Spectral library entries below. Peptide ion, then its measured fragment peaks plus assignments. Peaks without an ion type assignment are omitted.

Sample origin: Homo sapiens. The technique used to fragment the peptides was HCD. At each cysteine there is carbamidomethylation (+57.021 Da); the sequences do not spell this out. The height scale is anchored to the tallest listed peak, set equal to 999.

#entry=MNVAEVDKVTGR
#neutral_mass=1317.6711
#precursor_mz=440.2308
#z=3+
  175.119 ... 999 <y1>
  104.053 ... 862 <imm. M>
  560.352 ... 824 <y5>
  675.378 ... 767 <y6>
  432.256 ... 749 <y4>
  102.055 ... 661 <imm. E>
  974.534 ... 616 <y9>
  333.188 ... 566 <y3>
  774.449 ... 485 <y7>
  246.091 ... 324 <b2>
  904.483 ... 291 <y8 13C>
  903.486 ... 265 <y8>
  229.064 ... 213 <b2-NH3>
  487.767 ... 193 <y9²⁺>
  452.248 ... 189 <y8²⁺>
  232.141 ... 167 <y2>
  158.092 ... 167 <y1-NH3>
  443.243 ... 161 <y8-H2O²⁺>
  280.680 ... 160 <y5²⁺>
  300.156 ... 90 <VAE internal>
Match confidence: very strong

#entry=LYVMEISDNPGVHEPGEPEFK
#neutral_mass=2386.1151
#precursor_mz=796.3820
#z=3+
  277.156 ... 999 <b2>
  249.161 ... 803 <a2>
  376.224 ... 429 <b3>
  136.076 ... 411 <imm. Y>
  803.395 ... 349 <y7>
  520.279 ... 308 <y4>
  819.876 ... 186 <y15²⁺>
  294.182 ... 177 <y2>
  1006.463 ... 159 <y18²⁺>
  940.944 ... 130 <y17²⁺>
  876.418 ... 126 <y16²⁺>
  374.175 ... 111 <MEI internal>
  360.162 ... 108 <VME internal>
  1055.991 ... 106 <y19²⁺>
  1069.498 ... 105 <y9>
  203.122 ... 99 <VM-CO internal>
  636.308 ... 97 <b5>
  261.091 ... 97 <ME internal>
  932.440 ... 87 <y8>
  231.117 ... 86 <VM internal>
  1322.642 ... 75 <y12>
  931.931 ... 58 <y17-H2O²⁺>
  661.820 ... 57 <y12²⁺>
  473.244 ... 50 <VMEI internal>
  235.145 ... 45 <YV-CO internal>
  719.356 ... 44 <b13-H2O²⁺>
  523.226 ... 43 <YVME internal>
  147.113 ... 40 <y1>
  129.103 ... 39 <y1-H2O>
  749.397 ... 35 <b6>
  608.317 ... 33 <a5>
  263.141 ... 32 <YV internal>
  718.851 ... 31 <y13²⁺>
  227.104 ... 30 <EP internal>
  776.864 ... 30 <y14²⁺ 13C>
  507.264 ... 29 <b4>
  479.274 ... 27 <a4>
  1047.479 ... 17 <b19²⁺>
  776.362 ... 17 <y14²⁺>
  276.172 ... 16 <y2-H2O>
  706.341 ... 15 <y6>
  914.419 ... 14 <y8-H2O>
  233.096 ... 14 <ME-CO internal>
  267.109 ... 14 <HE internal>
  406.199 ... 13 <y3-NH3>
Match confidence: very strong